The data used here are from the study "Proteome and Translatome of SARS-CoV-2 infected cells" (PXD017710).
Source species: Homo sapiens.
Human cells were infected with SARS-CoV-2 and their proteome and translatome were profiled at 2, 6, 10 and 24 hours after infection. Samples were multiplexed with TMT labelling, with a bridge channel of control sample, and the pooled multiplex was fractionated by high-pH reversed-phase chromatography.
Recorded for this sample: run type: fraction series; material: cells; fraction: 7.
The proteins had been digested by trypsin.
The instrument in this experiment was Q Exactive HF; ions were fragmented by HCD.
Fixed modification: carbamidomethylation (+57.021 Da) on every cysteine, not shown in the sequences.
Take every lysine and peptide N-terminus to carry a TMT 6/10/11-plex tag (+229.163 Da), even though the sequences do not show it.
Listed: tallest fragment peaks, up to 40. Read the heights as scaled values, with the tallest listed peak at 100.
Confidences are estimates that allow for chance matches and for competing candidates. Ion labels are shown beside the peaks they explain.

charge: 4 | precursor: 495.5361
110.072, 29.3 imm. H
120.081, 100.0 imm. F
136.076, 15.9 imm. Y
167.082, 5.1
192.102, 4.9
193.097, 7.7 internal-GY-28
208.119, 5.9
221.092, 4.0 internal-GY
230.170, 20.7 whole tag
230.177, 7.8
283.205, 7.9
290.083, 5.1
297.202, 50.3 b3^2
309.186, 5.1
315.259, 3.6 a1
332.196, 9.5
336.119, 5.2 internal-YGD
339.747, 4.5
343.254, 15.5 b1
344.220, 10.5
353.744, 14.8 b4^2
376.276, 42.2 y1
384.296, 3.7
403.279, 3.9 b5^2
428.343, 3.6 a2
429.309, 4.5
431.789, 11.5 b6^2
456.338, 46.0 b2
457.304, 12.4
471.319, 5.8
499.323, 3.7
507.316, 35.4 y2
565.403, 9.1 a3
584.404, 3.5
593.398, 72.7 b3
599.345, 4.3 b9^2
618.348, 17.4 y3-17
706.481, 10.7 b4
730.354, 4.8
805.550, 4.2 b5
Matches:
#1 LLHIVGYGDFQMK - 0.99
Formula: C87[13C]8H149N19[15N]2O22S | Mass error: +1.9 ppm | Intensity explained: 83% | Bond coverage: 9 of 12 | Protein: Pre-rRNA-processing protein TSR1 homolog (TSR1, Q2NL82) | Organism: Homo sapiens | Precursor neutral mass: 1978.115 Da